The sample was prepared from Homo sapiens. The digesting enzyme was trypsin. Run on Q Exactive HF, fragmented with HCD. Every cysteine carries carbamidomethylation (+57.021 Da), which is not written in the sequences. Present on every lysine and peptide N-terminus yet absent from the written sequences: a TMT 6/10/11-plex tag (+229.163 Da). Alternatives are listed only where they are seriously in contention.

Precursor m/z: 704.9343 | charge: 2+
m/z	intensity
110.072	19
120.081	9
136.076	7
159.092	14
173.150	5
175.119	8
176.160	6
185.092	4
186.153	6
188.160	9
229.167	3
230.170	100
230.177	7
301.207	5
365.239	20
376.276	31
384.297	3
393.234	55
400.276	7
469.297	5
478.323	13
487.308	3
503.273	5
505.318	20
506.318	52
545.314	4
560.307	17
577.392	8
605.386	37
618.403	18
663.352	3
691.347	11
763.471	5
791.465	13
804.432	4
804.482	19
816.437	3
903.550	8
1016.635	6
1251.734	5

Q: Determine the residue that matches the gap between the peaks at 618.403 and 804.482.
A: gap=186.079; residue=tryptophan (W); residue mass=186.079

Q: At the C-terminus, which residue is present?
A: It is lysine (K).

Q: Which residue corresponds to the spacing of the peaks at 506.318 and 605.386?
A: Gap: 99.068 | Match: valine (V) | Residue mass: 99.068

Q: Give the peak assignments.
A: y1 (376.276) | y2 (505.318) | y3 (618.403) | y4 (804.482) | y5 (903.550) | y6 (1016.635) | b1 (393.234) | b2 (506.318) | b3 (605.386) | b4 (791.465) | y2-H2O (487.308) | a1 (365.239) | a2 (478.323) | a3 (577.392) | a4 (763.471) | imm. Y (136.076) | imm. W (159.092) | tag ion (230.170)

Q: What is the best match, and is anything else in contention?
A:
1. YLVWLEK (0.99)

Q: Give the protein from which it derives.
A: Xaa-Pro aminopeptidase 2 (XPNPEP2, O43895), residues 379 to 385.

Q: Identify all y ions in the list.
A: y1, y2, y3, y4, y5 and y6.